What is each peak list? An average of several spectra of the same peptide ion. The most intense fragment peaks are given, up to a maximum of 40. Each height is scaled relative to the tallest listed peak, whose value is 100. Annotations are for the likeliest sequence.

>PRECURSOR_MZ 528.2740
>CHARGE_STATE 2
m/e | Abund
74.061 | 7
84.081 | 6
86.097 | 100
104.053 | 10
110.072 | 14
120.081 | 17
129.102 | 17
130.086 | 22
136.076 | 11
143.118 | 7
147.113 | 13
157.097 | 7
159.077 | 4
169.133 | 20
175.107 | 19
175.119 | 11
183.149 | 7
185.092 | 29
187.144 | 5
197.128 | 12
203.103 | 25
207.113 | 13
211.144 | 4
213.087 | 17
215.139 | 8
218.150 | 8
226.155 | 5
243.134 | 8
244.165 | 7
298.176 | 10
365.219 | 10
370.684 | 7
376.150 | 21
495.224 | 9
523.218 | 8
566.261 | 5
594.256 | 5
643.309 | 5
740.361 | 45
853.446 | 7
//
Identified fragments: 147.113 (y1+ +K), 218.150 (y2+ +A), 365.219 (y3+ +F), 643.309 (y5+ +DY), 740.361 (y6+ +P), 370.684 (y6++), 853.446 (y7+ +I), 203.103 (b2+ +TT), 129.102 (y1-H2O+), 130.086 (y1-NH3+), 185.092 (b2-H2O+), 298.176 (b3-H2O+), 74.061 (a1+), 175.107 (a2+), 183.149 (internal-IP-CO), 187.144 (internal-TI-CO), 197.128 (internal-TI-H2O), 211.144 (internal-IP), 213.087 (internal-PD), 215.139 (internal-TI), 376.150 (internal-PDY), 523.218 (internal-PDYF), 594.256 (internal-PDYFA), 84.081 (imm. K-NH3), 86.097 (imm. L/I), 120.081 (imm. F), 136.076 (imm. Y)
First choice: TTIPDYFAK [0.99]
Modified residues: none
Molecular formula: C50H74N10O15
Share of listed intensity explained: 79%
Backbone bonds with an ion: 6 of 8
Residues whose order the peaks leave open: D5-Y6

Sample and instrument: Sample: Escherichia coli. The spectra were recorded with HCD fragmentation.